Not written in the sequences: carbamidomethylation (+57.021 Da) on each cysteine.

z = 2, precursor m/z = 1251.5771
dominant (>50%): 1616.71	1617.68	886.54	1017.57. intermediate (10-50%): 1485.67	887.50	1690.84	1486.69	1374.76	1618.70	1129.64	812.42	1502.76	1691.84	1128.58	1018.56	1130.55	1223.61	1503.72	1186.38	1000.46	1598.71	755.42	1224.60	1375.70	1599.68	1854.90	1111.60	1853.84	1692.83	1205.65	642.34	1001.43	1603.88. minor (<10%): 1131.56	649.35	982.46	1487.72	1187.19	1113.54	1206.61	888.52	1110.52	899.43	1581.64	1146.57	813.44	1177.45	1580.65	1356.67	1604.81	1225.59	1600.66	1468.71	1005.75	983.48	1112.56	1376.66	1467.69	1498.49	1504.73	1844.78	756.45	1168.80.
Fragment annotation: 886.54 -> y8, 1017.57 -> y9 +M, 1146.57 -> y10 +E, 1374.76 -> y12 +ID, 1502.76 -> y13 +Q, 1603.88 -> y14 +T, 1690.84 -> y15 +S, 1853.84 -> y16 +Y, 649.35 -> b5, 812.42 -> b6 +Y, 899.43 -> b7 +S, 1000.46 -> b8 +T, 1485.67 -> b12, 1616.71 -> b13 +M, 1844.78 -> b15 +PM, 982.46 -> b8-H2O, 1110.52 -> b9-H2O, 1111.60 -> b9-NH3, 1223.61 -> b10-H2O, 1467.69 -> b12-H2O, 1468.71 -> b12-NH3, 1598.71 -> b13-H2O, 1128.58 -> b9 or y10-H2O, 813.44 -> b6 13C, 887.50 -> y8 13C, 1001.43 -> b8 13C, 1018.56 -> y9 13C, 1112.56 -> b9-NH3 13C, 1375.70 -> y12 13C, 1486.69 -> b12 13C, 1503.72 -> y13 13C, 1604.81 -> y14 13C, 1617.68 -> b13 13C, 1691.84 -> y15 13C, 1854.90 -> y16 13C
Suggested sequence: DIEQYYSTQIDEMPMNVAELI, 90%
Elemental formula: C109H168N24O39S2
Matched intensity: 73%
Backbone bonds with an ion: 9 of 20
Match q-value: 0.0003
Protein match: RNA helicase (CHLRE_03g199647v5, A0A2K3DZM1)
Location: 379-399
Species: Chlamydomonas reinhardtii
Precursor neutral mass: 2501.140 Da
Stretches of unproven order: D1-Y5, I10-D11, P14-M15, N16-I21

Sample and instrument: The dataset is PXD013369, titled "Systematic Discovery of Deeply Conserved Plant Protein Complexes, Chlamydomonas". The material is from Chlamydomonas reinhardtii. Recorded for this sample: run type: fraction series; material: whole cells; fraction: 50. The proteins underwent trypsin digestion. Frag. method: CID. Fragment m/z values are accurate only to about 0.5.